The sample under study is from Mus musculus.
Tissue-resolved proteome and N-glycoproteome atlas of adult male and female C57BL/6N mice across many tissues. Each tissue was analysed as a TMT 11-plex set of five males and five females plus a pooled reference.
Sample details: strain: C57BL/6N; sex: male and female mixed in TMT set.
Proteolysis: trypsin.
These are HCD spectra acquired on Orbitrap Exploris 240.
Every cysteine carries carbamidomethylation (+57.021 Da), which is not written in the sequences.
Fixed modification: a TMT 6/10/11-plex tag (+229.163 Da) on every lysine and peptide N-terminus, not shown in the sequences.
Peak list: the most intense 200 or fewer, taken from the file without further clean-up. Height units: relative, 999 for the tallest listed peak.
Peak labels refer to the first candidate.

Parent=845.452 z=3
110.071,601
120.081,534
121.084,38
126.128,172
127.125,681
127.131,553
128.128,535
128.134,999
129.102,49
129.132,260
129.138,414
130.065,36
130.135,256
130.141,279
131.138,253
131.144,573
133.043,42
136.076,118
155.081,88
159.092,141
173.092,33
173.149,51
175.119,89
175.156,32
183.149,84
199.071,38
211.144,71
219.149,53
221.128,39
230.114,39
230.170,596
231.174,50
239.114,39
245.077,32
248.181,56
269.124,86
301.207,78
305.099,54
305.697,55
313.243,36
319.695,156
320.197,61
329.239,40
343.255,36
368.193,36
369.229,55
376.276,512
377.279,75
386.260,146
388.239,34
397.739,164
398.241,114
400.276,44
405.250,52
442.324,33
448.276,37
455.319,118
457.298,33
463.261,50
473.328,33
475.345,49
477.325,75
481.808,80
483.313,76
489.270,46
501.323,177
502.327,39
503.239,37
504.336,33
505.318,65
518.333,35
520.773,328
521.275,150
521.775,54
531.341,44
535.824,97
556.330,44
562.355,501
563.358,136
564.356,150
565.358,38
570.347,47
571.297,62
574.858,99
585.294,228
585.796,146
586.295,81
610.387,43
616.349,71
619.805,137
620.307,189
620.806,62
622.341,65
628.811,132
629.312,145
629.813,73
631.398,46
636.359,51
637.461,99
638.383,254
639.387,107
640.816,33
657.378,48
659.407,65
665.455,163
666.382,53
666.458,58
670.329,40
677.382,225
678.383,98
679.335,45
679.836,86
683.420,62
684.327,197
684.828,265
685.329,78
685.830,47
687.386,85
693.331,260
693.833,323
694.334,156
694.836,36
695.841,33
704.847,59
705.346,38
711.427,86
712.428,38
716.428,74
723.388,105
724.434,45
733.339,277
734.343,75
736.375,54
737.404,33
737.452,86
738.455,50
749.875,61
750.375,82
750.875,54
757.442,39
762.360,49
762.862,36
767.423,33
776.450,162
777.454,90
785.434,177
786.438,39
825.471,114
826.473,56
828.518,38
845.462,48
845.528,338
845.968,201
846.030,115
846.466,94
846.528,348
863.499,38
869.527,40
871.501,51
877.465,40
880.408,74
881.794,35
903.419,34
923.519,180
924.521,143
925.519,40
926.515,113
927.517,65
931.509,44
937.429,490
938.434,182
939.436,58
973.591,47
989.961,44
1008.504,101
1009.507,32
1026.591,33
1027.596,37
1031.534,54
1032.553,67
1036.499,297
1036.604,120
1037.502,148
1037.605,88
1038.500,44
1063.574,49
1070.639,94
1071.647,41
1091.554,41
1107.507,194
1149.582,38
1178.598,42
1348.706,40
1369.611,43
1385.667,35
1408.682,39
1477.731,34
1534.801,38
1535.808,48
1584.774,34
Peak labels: 376.276 (y1) | 562.355 (y2) | 677.382 (y3) | 776.450 (y4) | 923.519 (y5) | 1036.604 (y6) | 301.207 (b1) | 400.276 (b2) | 501.323 (b3) | 638.383 (b4) | 319.695 (b4(2+)) | 737.452 (b5) | 369.229 (b5(2+)) | 397.739 (b6(2+)) | 463.261 (b7(2+)) | 520.773 (b8(2+)) | 585.294 (b9(2+)) | 628.811 (b10(2+)) | 1385.667 (b11) | 693.331 (b11(2+)) | 749.875 (b12(2+)) | 1008.504 (y15-18(2+)) | 483.313 (b3-18) | 619.805 (b10-18(2+)) | 684.327 (b11-18(2+)) | 473.328 (a3) | 610.387 (a4) | 239.114 (internal-TH) | 245.077 (internal-DE) | 110.071 (immonium H) | 120.081 (immonium F) | 159.092 (immonium W) | 230.170 (cleaved tag) | 126.128 (tag reporter) | 127.125 (tag reporter) | 127.131 (tag reporter) | 128.128 (tag reporter) | 128.134 (tag reporter) | 129.132 (tag reporter) | 129.138 (tag reporter) | 130.135 (tag reporter) | 130.141 (tag reporter) | 131.138 (tag reporter) | 131.144 (tag reporter) | 121.084 (immonium F+i) | 231.174 (cleaved tag+i) | 320.197 (b4(2+)+i) | 377.279 (y1+i) | 398.241 (b6(2+)+i) | 502.327 (b3+i) | 521.275 (b8(2+)+i) | 521.775 (b8(2+)+2i) | 563.358 (y2+i) | 585.796 (b9(2+)+i) | 586.295 (b9(2+)+2i) | 620.307 (b10-18(2+)+i) | 620.806 (b10-18(2+)+2i) | 629.312 (b10(2+)+i) | 629.813 (b10(2+)+2i) | 639.387 (b4+i) | 678.383 (y3+i) | 684.828 (b11-18(2+)+i) | 685.329 (b11-18(2+)+2i) | 685.830 (b11-18(2+)+3i) | 693.833 (b11(2+)+i) | 694.334 (b11(2+)+2i) | 694.836 (b11(2+)+3i) | 738.455 (b5+i) | 750.375 (b12(2+)+i) | 750.875 (b12(2+)+2i) | 777.454 (y4+i) | 924.521 (y5+i) | 925.519 (y5+2i) | 1037.605 (y6+i)
Proposed peptides:
#1 AVTHVGMDESEIIFVDWK: 99%
Modified residues: only the fixed ones | Calculated mass: 2533.3292 Da | Matched intensity: 61% | Neutral mass: 2533.334 Da | Residues whose order the peaks leave open: none